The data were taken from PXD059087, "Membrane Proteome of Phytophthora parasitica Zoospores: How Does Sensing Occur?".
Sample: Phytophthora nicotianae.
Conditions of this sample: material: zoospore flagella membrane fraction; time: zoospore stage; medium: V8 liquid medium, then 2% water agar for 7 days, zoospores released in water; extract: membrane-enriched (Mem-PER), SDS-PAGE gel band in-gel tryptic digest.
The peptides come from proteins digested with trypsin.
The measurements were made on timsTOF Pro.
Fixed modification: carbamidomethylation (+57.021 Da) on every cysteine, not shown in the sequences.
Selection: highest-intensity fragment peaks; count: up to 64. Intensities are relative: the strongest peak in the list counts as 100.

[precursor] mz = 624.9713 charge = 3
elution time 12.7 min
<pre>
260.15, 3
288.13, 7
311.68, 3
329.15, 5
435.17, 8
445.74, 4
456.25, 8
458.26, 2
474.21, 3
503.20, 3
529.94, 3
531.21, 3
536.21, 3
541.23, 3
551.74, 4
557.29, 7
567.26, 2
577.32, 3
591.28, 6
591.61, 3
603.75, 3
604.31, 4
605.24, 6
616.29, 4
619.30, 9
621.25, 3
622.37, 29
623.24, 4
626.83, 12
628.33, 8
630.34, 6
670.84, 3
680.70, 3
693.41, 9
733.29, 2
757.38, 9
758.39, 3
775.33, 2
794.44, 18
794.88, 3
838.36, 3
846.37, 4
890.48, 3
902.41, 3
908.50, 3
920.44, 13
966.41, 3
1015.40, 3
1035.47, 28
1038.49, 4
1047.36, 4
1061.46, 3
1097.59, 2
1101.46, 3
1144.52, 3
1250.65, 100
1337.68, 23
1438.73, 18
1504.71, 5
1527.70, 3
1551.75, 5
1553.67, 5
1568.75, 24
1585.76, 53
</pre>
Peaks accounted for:
* 622.37 = y6
* 311.68 = y6 2+
* 693.41 = y7 +A
* 794.44 = y8 +T
* 908.50 = y9 +N
* 1250.65 = y13
* 1337.68 = y14 +S
* 1438.73 = y15 +T
* 1585.76 = y16 +M[Oxidation]
* 591.28 = y17 3+ +W
* 288.13 = b2 +TW
* 435.17 = b3 +M[Oxidation]
* 536.21 = b4 +T
* 623.24 = b5 +S
* 890.48 = y9-H2O
* 445.74 = y9-H2O 2+
* 1568.75 = y16-NH3
* 605.24 = b5-H2O
* 619.30 = parent-NH3 3+
* 329.15 = int. SPGS
Candidates, best first:
1. TWM[Oxidation]TSPGSTNTAPHGALK, 0.80
2. TW[Oxidation]MTSPGSTNTAPHGALK, 0.10
Observed mass: 1871.892 Da